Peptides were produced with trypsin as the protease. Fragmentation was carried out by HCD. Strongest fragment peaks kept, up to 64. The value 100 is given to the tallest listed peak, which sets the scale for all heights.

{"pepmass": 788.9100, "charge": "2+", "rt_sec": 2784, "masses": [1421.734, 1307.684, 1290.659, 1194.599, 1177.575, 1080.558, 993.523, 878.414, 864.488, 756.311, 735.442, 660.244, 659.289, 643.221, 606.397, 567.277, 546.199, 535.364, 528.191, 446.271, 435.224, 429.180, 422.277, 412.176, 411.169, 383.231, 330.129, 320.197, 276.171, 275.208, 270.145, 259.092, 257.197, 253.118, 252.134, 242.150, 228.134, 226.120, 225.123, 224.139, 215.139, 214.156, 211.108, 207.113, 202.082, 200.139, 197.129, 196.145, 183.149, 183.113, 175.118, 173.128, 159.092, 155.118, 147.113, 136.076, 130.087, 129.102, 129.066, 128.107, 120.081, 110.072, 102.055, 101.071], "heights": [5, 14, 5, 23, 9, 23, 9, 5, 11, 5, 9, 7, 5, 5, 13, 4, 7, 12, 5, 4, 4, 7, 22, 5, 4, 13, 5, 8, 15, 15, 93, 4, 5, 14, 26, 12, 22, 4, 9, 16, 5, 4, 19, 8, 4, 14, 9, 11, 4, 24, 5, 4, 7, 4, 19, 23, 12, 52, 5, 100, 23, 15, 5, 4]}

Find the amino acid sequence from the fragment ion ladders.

The precursor ion at m/z 788.9100 carries charge 2+, so its neutral mass is 1575.805 Da.

The y ladder begins at 19.018 (water plus a proton) and is read from the C-terminus:
y1 147.113: +128.095 = K
y2 275.208: +128.095 = K
y3 422.277: +147.069 = F
y4 535.364: +113.087 = L/I
y5 606.397: +71.033 = A
y6 735.442: +129.045 = E
y7 864.488: +129.046 = E
y8 993.523: +129.035 = E
y9 1080.558: +87.035 = S
y10 1194.599: +114.041 = N
y11 1307.684: +113.085 = L/I
y12 1421.734: +114.050 = N
Between the last y ion and the whole peptide (MH+): 155.08 = L/I with the terminal +42.01

b fragments, read from the N-terminus, starting with one proton (1.007):
b(n) 270.145: +269.138 = residues not identified by this step
b(n) 383.231: +113.086 = L/I

The matching peptide is (+42.01)-INLNSEEEALFKK; 1575.814 Da is its calculated mass. The steps do not tell L from I, so the letters chosen there are not shown by the ladders.

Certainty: highly likely, 90%
Annotated peaks:
m/z 147.113: y1
m/z 275.208: y2
m/z 422.277: y3
m/z 535.364: y4
m/z 606.397: y5
m/z 735.442: y6
m/z 864.488: y7
m/z 993.523: y8
m/z 1080.558: y9
m/z 1194.599: y10
m/z 1307.684: y11
m/z 1421.734: y12
m/z 270.145: b2
m/z 383.231: b3
m/z 129.102: y1-H2O
m/z 130.087: y1-NH3
m/z 257.197: y2-H2O
m/z 1177.575: y10-NH3
m/z 1290.659: y11-NH3
m/z 252.134: b2-H2O
m/z 253.118: b2-NH3
m/z 567.277: b5-NH3
m/z 128.107: a1
m/z 242.150: a2
m/z 200.139: internal NL-CO
m/z 202.082: internal NS
m/z 228.134: internal NL
m/z 259.092: internal EE
m/z 276.171: internal FK
m/z 330.129: internal EEA
m/z 102.055: imm. E
m/z 120.081: imm. F